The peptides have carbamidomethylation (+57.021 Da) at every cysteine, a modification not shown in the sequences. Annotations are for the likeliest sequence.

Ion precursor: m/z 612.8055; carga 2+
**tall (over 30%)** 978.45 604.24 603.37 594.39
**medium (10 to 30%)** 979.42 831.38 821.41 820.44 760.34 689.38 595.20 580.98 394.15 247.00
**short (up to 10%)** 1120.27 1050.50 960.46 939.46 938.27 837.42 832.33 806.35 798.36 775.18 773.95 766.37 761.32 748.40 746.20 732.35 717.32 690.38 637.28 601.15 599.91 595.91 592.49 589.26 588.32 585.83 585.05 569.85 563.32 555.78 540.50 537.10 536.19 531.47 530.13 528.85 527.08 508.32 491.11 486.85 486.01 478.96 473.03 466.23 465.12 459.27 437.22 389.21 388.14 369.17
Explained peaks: 388.14 (y(4)+), 459.27 (y(5)+ +A), 588.32 (y(6)+ +E), 689.38 (y(7)+ +T), 760.34 (y(8)+ +A), 831.38 (y(9)+ +A), 978.45 (y(10)+ +F), 563.32 (y(11)++ +M[+15.9949]), 247.00 (b(2)+ +VM[+15.9949]), 394.15 (b(3)+ +F), 465.12 (b(4)+ +A), 536.19 (b(5)+ +A), 637.28 (b(6)+ +T), 766.37 (b(7)+ +E), 837.42 (b(8)+ +A), 1050.50 (b(11)+ +GGV), 960.46 (y(10)-H2O+), 437.22 (a(4)+), 603.37 (precursor-H2O++), 389.21 (y(4)+ 13C), 466.23 (b(4)+ 13C), 589.26 (y(6)+ 13C), 690.38 (y(7)+ 13C), 761.32 (y(8)+ 13C), 832.33 (y(9)+ 13C), 979.42 (y(10)+ 13C)
Match: VM[+15.9949]FAATEAGGVR 0.99
Molecular formula: C52H85N15O17S
Precursor error: -0.3 ppm
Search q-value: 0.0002
Source protein: Uncharacterized protein (CHLRE_04g217914v5, A0A2K3DTF4)
Residues: 566-577

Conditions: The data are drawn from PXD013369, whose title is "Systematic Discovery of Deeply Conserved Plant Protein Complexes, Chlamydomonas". The sample was obtained from Chlamydomonas reinhardtii. The digesting enzyme was trypsin. Fragment m/z values are accurate only to about 0.5.